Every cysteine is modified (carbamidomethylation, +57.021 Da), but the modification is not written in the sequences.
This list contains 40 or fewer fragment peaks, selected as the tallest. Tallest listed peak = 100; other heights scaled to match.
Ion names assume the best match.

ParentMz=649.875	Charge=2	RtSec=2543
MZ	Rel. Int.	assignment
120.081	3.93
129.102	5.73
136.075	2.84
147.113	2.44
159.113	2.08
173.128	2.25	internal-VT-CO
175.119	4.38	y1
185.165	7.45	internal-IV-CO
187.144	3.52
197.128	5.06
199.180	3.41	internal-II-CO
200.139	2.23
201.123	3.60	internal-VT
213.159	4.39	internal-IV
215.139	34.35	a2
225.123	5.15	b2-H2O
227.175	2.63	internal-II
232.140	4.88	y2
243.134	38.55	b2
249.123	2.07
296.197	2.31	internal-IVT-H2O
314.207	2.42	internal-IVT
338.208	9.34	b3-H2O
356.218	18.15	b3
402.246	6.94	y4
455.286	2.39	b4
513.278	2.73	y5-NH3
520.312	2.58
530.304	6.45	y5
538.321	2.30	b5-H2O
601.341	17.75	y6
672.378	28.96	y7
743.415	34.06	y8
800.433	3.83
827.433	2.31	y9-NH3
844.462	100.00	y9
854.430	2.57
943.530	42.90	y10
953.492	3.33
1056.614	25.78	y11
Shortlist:
1. EIIVTAAAQGIGR - 95%
PTMs: none; Molecular formula: C56H99N17O18; Theoretical neutral mass: 1297.7354 Da; Share of listed intensity explained: 91%

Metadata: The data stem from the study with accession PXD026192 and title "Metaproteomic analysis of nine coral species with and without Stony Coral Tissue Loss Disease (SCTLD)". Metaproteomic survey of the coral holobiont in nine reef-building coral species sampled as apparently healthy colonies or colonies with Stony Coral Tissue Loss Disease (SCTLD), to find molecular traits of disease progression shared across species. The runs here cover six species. Sample details: organism: Dichocoenia stokesii; material: coral nubbin (tissue with skeleton). Enzyme: trypsin. Mass spectrometer: Orbitrap Fusion Lumos.